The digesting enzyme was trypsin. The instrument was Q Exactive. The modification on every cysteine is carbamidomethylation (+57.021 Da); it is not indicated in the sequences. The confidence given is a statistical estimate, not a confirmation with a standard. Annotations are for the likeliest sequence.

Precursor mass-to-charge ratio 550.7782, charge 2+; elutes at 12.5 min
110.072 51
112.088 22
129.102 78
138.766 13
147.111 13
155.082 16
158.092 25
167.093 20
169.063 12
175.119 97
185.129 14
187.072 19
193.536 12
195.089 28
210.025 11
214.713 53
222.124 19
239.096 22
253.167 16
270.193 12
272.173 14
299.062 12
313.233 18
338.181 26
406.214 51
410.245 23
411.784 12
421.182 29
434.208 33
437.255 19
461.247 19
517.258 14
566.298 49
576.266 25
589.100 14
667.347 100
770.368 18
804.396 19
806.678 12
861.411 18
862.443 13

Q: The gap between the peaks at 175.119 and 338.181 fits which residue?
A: Delta = 163.062; match: tyrosine (Y) (residue mass 163.063).

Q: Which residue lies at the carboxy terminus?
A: R, arginine.

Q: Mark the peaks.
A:
110.072 H immonium
112.088 R-NH3 immonium
158.092 y1-NH3
167.093 int GH-CO
175.119 y1
195.089 int GH
222.124 b2-H2O
338.181 y2
434.208 b4
437.255 y3
517.258 b5-H2O
566.298 y4
667.347 y5
804.396 y6
861.411 y7

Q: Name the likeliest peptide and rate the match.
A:
* [Gln->pyro-Glu]-QKGHTEVYR, 0.99

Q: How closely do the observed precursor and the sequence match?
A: Theory gives m/z 550.7778; the error is then +0.7 ppm.